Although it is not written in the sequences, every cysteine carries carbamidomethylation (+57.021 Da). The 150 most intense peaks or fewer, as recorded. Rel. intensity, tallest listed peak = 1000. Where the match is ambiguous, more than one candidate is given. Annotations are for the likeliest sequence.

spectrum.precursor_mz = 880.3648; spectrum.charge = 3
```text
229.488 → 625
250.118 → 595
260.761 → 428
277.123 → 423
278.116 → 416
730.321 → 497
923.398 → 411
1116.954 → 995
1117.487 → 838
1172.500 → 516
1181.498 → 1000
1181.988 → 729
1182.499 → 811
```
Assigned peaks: y18^2 at 1181.498, y17^2 at 1116.954, a2 at 250.118, y18-H2O^2 at 1172.500, y11^2 at 730.321, b2 at 278.116, y14^2 at 923.398
Putative peptide: NYEEEEEEQQQNEREEQNER (60%)
Measured neutral mass: 2638.073 Da

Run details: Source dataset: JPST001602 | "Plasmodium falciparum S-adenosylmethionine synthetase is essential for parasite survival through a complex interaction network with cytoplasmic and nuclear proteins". Protease for the digest: trypsin. Dissociation method: HCD.